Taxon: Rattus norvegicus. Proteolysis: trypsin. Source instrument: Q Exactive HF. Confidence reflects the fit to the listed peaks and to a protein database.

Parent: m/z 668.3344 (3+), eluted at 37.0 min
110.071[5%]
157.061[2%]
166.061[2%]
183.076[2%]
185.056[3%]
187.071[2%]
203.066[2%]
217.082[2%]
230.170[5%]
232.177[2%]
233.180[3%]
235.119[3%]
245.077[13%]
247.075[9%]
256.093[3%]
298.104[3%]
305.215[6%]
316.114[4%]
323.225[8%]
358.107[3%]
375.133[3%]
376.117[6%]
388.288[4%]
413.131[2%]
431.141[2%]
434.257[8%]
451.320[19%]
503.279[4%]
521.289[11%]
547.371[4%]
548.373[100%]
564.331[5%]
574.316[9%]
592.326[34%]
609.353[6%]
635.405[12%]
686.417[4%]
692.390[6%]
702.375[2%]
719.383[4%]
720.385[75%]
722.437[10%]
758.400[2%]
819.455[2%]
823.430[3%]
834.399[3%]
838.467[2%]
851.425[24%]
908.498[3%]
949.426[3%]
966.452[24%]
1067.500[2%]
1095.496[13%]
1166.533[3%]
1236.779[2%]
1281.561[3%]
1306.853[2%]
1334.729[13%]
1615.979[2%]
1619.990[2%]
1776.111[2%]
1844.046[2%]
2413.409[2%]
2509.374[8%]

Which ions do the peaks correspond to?
548.373 (y2), 720.385 (b4), 592.326 (b3), 966.452 (b6), 851.425 (b5), 451.320 (y1), 1095.496 (b7), 245.077 (DE internal), 635.405 (y3), 521.289 (b2), 722.437 (y4), 574.316 (b3-H2O), 247.075 (MD internal), 434.257 (b1), 692.390 (a4), 305.215 (cleaved tag), 376.117 (MDE internal), 564.331 (a3), 503.279 (b2-H2O), 316.114 (DEA internal), 908.498 (y6), 298.104 (DEA-H2O internal), 1281.561 (b9), 823.430 (a5), 834.399 (b5-NH3), 949.426 (b6-NH3), 1166.533 (b8), 375.133 (QMD internal), 185.056 (DS-H2O internal), 358.107 (MDE-H2O internal), 217.082 (DE-CO internal), 819.455 (y5-H2O), 1067.500 (a7), 702.375 (b4-H2O), 203.066 (DS internal), 431.141 (DEAD internal), 187.071 (AD internal)

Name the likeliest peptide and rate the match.
[+304.2071]-ESAQMDEADSSPK[+304.2071] (prob. 99%)

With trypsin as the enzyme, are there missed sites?
No site was missed.